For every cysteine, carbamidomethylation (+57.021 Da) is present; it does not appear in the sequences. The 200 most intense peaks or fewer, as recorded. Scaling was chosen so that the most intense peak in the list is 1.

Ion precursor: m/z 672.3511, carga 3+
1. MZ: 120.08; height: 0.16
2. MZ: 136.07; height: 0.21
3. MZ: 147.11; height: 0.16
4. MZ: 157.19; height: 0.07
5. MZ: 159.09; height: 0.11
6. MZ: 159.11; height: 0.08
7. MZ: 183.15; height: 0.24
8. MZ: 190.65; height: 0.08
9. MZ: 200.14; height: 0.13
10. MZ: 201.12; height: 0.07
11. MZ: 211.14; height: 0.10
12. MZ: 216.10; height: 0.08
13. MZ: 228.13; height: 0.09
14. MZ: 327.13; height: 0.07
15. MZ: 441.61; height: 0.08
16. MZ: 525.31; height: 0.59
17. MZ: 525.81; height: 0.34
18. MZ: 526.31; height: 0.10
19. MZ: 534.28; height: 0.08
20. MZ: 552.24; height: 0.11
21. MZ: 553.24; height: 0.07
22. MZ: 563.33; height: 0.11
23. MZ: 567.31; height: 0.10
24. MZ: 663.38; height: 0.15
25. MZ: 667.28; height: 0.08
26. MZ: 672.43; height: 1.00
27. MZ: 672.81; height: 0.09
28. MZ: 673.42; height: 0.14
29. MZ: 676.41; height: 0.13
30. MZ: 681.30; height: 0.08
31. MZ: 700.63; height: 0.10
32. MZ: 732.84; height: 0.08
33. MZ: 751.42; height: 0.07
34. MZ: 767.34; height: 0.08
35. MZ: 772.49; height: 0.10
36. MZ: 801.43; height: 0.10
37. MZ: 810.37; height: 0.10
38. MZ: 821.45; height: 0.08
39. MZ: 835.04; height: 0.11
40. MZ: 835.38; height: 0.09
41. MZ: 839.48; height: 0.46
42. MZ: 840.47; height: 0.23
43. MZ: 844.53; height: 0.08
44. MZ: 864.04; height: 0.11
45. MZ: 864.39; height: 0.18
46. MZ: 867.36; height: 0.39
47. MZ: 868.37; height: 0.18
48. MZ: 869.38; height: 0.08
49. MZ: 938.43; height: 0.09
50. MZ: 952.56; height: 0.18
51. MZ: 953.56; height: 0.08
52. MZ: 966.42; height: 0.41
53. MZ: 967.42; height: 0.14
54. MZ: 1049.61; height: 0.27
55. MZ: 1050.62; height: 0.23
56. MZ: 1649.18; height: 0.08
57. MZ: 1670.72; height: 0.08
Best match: DLWHEEGVPLYLRPYK
Conf.: 0.99
PTMs: none
Precursor error: +0.1 ppm
Explained intensity: 52%
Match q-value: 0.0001
Protein: Phosphatidylinositol 4-kinase beta (pifk-1, Q20077)
Species: Caenorhabditis elegans
Interpreted peaks:
y8++	525.31
y6	839.48
b8	966.42
b7	867.36
y8++ isotope	525.81
y8	1049.61
int PL-CO	183.15
immonium Y	136.07
b7 isotope	868.37
y7	952.56
y1	147.11
b8 isotope	967.42
y5	676.41
b4	552.24
immonium W	159.09
y4	563.33
y8++ 2nd isotope	526.31
int PL	211.14
a8	938.43
y7 isotope	953.56
b5	681.30
y13+++	534.28
b7 2nd isotope	869.38
a2	201.12

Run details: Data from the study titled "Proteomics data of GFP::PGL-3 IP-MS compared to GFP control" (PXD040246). The biological material was derived from Caenorhabditis elegans. Conditions of this sample: material: embryos; treatment: heat stress (26 °C); extract: GFP-Trap immunoprecipitation. Digestion: trypsin. Fragmentation: HCD; instrument: Orbitrap Exploris 480.